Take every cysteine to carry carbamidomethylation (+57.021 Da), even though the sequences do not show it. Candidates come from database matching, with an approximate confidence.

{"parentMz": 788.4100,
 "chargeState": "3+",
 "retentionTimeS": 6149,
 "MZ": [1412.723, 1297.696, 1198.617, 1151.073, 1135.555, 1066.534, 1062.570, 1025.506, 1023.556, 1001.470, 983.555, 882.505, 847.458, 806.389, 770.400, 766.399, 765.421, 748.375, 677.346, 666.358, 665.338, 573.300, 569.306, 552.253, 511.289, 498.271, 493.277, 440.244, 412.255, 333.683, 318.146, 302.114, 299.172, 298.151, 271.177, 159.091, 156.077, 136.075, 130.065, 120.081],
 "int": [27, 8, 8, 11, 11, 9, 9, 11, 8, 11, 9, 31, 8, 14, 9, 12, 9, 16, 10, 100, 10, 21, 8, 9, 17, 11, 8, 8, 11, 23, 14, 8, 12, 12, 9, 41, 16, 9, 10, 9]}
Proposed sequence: GGALIALNHTSYVDWVPASIAAH
Match confidence: 0.99
Could also be: nothing close
Chemical formula: C108H163N29O31
Precursor mass error: +0.5 ppm
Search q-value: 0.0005
Protein match: Possible acyltransferase (Rv3814c, O07809)
Position in protein: 36-58
Protein's organism: Mycobacterium tuberculosis
Peptide ends: one end was not made by the enzyme
Stretches of unproven order: G1-L4, A6-Y12, S19-I20
Interpreted peaks: {"imm Y": 136.075, "y_1": 156.077, "imm W": 159.091, "a_4": 271.177, "y_3": 298.151, "b_4": 299.172, "int. DW": 302.114, "y_7²⁺": 333.683, "b_5": 412.255, "y_5": 498.271, "int. PASIAA": 511.289, "y_6": 569.306, "y_7": 666.358, "y_8": 765.421, "y_10": 1066.534, "b_12": 1198.617, "b_13": 1297.696, "b_14": 1412.723}

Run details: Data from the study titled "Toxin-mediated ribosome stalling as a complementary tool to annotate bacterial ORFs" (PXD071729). organism=Mycobacterium tuberculosis H37Rv. The proteins were cleaved with trypsin. Spectrometer: Orbitrap Eclipse.